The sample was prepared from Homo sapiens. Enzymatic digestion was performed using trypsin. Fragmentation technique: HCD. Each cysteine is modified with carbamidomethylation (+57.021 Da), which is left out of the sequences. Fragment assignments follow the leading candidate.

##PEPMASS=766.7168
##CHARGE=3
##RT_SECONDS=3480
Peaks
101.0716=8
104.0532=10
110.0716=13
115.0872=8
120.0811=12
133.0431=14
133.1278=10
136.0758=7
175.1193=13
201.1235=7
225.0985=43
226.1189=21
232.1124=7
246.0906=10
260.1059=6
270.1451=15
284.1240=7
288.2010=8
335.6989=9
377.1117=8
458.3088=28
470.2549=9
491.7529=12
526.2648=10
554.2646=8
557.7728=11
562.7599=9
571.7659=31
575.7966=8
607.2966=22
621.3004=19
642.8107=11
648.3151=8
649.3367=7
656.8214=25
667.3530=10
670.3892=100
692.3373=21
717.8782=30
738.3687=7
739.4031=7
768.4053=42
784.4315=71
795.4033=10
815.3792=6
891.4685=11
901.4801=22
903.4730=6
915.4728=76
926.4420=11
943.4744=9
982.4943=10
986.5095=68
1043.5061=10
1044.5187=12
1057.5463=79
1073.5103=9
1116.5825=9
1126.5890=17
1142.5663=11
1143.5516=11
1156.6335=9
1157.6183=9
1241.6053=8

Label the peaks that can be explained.
y6 at 670.3892; y10 at 1057.5463; y8 at 915.4728; y7 at 784.4315; y9 at 986.5095; b2 at 225.0985; b10(2+) at 571.7659; y4 at 458.3088; b12(2+) at 656.8214; b13(2+) at 692.3373; b11(2+) at 621.3004; imm(C(cam)) at 133.0431; imm(H) at 110.0716; y1 at 175.1193; b9(2+) at 491.7529; b9 at 982.4943; b6 at 667.3530; MN internal at 246.0906; imm(M) at 104.0532; b10-H2O(2+) at 562.7599; y6(2+) at 335.6989; TDC internal at 377.1117; y2 at 288.2010; b5 at 554.2646; b11 at 1241.6053; CV-CO internal at 232.1124; VT internal at 201.1235; b6-H2O at 649.3367; PDA internal at 284.1240; CV internal at 260.1059

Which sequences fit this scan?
{"SHSNKLVTDCVAAMNPDAVLR": "99%"}

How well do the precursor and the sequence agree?
Theory gives m/z 766.7158; the error is then +1.3 ppm.